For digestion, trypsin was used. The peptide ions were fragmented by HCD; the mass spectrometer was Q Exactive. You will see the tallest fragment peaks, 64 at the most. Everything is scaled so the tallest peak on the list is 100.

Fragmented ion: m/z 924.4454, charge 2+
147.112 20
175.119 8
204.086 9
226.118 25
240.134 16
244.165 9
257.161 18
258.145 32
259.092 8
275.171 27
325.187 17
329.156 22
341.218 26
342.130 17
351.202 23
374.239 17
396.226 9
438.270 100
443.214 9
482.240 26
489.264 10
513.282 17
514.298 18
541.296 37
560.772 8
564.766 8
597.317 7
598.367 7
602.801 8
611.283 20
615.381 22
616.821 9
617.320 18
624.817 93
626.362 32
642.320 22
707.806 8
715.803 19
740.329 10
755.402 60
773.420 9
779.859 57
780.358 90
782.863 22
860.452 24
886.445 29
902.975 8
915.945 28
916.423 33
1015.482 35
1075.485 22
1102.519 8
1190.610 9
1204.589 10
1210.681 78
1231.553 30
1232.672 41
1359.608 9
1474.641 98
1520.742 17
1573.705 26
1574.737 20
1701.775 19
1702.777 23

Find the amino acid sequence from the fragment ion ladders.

Given a precursor m/z of 924.4454 and a charge of 2+, the neutral mass equals 1846.876 Da.

We read the y series from the C-terminus, starting from water plus a proton (19.018):
y1 147.112: +128.094 = K
y2 275.171: +128.059 = Q
y3 374.239: +99.068 = V
y4 489.264: +115.025 = D
y5 617.320: +128.056 = Q
Subtract the last y ion from the whole peptide (MH+): 1230.56 = a gap of unknown composition

In the b series, reading runs from the N-terminus and begins at a proton (1.007):
b(n) 329.156: +328.149 = a gap of unknown composition
b(n) 513.282: +184.126 = possibly A + L/I (order not shown)
b(n) 626.362: +113.080 = L/I
b(n) 755.402: +129.040 = E
b(n) 886.445: +131.043 = M
b(n) 1015.482: +129.037 = E
b(n) 1102.519: +87.037 = S
b(n) 1231.553: +129.034 = E
b(n) 1359.608: +128.055 = Q
b(n) 1474.641: +115.033 = D
b(n) 1573.705: +99.064 = V
b(n) 1701.775: +128.070 = Q
(MH+ - H2O) less the final b ion: 128.10 = K

These singly charged ions give only part of the sequence: {328.149}{184.126}LEMESEQDVQK. Mass does not tell L from I, so L stands for either.

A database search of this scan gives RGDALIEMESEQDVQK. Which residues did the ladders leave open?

The gap of 328.149 is RGD, calculated 328.150.
The gap of 184.126 is AL, calculated 184.121.
Total: 1846.873 Da calculated, 1846.876 Da from the precursor.

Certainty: 99%
Interpreted peaks: y1 (147.112) | y2 (275.171) | y3 (374.239) | y4 (489.264) | y5 (617.320) | b3 (329.156) | b5 (513.282) | b6 (626.362) | b7 (755.402) | b8 (886.445) | b9 (1015.482) | b10 (1102.519) | b11 (1231.553) | b12 (1359.608) | b13 (1474.641) | b14 (1573.705) | b15 (1701.775) | y2-H2O (257.161) | y2-NH3 (258.145) | y9-H2O (1075.485) | a6 (598.367) | b15 iso1 (1702.777)